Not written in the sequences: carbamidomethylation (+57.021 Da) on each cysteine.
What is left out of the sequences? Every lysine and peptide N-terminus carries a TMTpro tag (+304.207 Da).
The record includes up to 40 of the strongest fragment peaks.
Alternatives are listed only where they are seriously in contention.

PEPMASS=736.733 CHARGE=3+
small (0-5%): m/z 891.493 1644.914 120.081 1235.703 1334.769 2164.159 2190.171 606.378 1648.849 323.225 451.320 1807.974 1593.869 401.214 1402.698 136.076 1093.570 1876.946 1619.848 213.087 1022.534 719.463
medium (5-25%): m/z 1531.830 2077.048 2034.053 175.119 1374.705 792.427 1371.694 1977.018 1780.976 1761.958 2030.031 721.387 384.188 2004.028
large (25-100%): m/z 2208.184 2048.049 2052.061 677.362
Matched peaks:
* 175.12 = y1 +R
* 401.21 = y3 +PE
* 677.36 = y5 +LY
* 606.38 = b3 +STL
* 719.46 = b4 +I
* 1531.83 = b11
* 1644.91 = b12 +L
* 1807.97 = b13 +Y
* 384.19 = y3-NH3
* 2208.18 = precursor
* 120.08 = F immonium
* 136.08 = Y immonium
Rank 1: STLINSLFLTDLYPER with a sodium ion in place of a proton (+21.982 Da); the site is not settled, 0.40; alternatively something unlisted, 0.60

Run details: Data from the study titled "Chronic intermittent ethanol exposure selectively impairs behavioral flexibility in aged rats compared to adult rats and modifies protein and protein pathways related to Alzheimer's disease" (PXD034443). This sample is of Rattus norvegicus origin. Peptides were generated by digestion with trypsin. MS/MS acquired on Q Exactive HF.